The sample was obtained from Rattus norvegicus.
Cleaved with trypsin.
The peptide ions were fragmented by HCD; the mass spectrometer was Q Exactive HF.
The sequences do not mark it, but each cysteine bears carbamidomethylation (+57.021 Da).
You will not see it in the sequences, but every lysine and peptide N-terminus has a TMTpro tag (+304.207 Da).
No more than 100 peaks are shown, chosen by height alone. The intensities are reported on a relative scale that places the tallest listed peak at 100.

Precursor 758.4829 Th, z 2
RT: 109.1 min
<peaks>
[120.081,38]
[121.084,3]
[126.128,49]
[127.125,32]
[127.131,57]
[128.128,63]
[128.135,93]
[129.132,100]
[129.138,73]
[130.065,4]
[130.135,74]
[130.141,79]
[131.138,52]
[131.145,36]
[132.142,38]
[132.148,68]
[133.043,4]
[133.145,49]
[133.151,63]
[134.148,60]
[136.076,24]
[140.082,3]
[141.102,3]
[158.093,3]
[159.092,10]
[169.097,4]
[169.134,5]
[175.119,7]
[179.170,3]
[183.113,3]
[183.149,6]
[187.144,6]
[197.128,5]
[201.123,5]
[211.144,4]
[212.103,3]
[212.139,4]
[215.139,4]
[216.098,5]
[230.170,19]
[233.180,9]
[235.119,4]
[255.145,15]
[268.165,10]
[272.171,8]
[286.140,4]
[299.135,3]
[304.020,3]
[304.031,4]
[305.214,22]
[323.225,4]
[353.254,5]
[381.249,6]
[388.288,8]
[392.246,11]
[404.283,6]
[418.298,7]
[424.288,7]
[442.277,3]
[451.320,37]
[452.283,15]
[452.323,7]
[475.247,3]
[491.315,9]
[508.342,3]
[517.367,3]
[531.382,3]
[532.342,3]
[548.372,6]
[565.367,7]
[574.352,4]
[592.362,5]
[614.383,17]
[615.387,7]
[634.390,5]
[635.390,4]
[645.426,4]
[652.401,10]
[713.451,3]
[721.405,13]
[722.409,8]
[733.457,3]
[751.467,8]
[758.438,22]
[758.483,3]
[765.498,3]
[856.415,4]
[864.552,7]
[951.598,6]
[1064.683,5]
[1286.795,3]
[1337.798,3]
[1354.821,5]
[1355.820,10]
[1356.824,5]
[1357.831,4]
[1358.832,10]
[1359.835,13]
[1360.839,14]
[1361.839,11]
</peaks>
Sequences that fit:
1) FISVLPLGLPR, 0.99
Modifications: only the fixed ones
Chemical formula: C67[13C]7H123N15[15N]2O16
Calculated monoisotopic mass: 1514.9509 Da
Share of listed intensity explained: 73%
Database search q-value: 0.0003
Peak annotations: [(175.119, "y1"), (272.171, "y2"), (442.277, "y4"), (765.498, "y7"), (951.598, "y9"), (1064.683, "y10"), (452.283, "b1"), (565.367, "b2"), (652.401, "b3"), (751.467, "b4"), (864.552, "b5"), (158.093, "y1-NH3"), (255.145, "y2-NH3"), (634.390, "b3-H2O"), (733.457, "b4-H2O"), (424.288, "a1"), (758.483, "precursor^2"), (268.165, "PLG internal"), (381.249, "LPLG internal"), (120.081, "immonium F"), (305.214, "intact tag"), (126.128, "tag reporter"), (127.125, "tag reporter"), (127.131, "tag reporter"), (128.128, "tag reporter"), (128.135, "tag reporter"), (129.132, "tag reporter"), (129.138, "tag reporter"), (130.135, "tag reporter"), (130.141, "tag reporter"), (131.138, "tag reporter"), (131.145, "tag reporter"), (132.142, "tag reporter"), (132.148, "tag reporter"), (133.145, "tag reporter"), (133.151, "tag reporter"), (134.148, "tag reporter"), (121.084, "immonium F isotope"), (635.390, "b3-H2O isotope")]